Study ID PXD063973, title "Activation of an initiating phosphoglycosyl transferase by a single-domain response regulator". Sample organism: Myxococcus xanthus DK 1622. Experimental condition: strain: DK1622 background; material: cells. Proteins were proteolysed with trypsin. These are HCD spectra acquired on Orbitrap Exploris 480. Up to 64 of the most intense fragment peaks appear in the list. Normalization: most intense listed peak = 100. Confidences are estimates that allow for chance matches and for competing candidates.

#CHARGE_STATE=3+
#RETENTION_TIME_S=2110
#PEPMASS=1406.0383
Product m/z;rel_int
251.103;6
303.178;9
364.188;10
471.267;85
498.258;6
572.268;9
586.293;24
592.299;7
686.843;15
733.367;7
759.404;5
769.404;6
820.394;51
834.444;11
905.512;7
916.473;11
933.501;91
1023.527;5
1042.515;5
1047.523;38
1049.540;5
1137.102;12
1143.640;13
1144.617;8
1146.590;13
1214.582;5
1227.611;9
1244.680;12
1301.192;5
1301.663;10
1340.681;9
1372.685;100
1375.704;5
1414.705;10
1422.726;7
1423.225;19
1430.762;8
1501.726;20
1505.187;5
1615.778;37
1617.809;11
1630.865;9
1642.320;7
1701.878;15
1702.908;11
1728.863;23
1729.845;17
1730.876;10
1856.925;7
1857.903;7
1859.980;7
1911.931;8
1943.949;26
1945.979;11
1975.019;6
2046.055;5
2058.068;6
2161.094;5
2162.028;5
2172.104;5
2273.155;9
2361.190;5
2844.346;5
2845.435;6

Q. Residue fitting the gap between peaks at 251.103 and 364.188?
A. It works out to 113.085, which fits leucine or isoleucine (L/I) (residue mass 113.084).

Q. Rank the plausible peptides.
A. SYLLDKNVPLTGESLASADANISQLNEPEVNISFDPAGAR, probability 0.99

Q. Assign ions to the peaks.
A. b2 (251.103) | y3 (303.178) | b3 (364.188) | y5 (471.267) | internal PLTGE (498.258) | y6 (586.293) | b5 (592.299) | y13^2 (686.843) | y7 (733.367) | b14^2 (759.404) | y8 (820.394) | b7 (834.444) | a8 (905.512) | b8-17 (916.473) | b8 (933.501) | b20^2 (1023.527) | y10 (1047.523) | b22^2 (1137.102) | b10 (1143.640) | y11 (1146.590) | y23^2 (1214.582) | b11 (1244.680) | b25^2 (1301.192) | y13 (1372.685) | b27^2 (1422.726) | b27^2 M+1 (1423.225) | b13 (1430.762) | y14 (1501.726) | y15 (1615.778) | b15 (1630.865) | b31^2 (1642.320) | b16 (1701.878) | y16 (1728.863) | y17 (1856.925) | b18 (1859.980) | y18 (1943.949) | b19 (1975.019) | b20 (2046.055) | b22 (2273.155)

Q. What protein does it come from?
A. Protein translocase subunit SecD (secD, Q1D3B6), residues 298 to 337.

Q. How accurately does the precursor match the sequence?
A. m/z calculated: 1406.0397. Resulting error: -1.0 ppm.

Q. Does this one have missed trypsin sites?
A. Cleavage did not occur after K6; the total is 1.